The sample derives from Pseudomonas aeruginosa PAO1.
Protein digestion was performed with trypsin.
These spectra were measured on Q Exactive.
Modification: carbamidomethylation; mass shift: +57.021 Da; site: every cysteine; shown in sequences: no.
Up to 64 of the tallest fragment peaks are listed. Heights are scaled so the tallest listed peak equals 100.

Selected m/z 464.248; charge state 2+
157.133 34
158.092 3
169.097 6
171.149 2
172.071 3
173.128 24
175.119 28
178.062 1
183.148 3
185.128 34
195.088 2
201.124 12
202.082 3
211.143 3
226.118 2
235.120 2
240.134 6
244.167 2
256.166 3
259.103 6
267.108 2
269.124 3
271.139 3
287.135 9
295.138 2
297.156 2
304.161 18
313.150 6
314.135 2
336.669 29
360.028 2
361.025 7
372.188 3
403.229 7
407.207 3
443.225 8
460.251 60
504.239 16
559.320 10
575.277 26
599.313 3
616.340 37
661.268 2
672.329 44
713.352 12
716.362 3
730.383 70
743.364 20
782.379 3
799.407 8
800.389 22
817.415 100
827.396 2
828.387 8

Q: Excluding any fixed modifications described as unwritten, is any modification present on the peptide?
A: Nope.

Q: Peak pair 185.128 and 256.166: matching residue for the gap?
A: With a residue mass of 71.037, alanine (A) matches the gap of 71.038.

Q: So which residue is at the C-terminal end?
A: Arginine, i.e. R.

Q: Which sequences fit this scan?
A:
1. ALAPAAEER (confidence 0.99)

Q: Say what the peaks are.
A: a(2) 157.133 | y(1)-NH3 158.092 | y(1) 175.119 | b(2) 185.128 | int(APA) 240.134 | b(3) 256.166 | y(2)-NH3 287.135 | y(2) 304.161 | y(6)(2+) 336.669 | y(7)(2+) 372.188 | y(4) 504.239 | y(5) 575.277 | y(6) 672.329 | y(7) 743.364

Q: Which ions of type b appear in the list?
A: b2 and b3.

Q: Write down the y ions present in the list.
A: y1, y2, y4, y5, y6 and y7.

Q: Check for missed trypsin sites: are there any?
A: There are none.

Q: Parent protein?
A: Uncharacterized protein (PA0926, Q9I531), residues 114 to 122.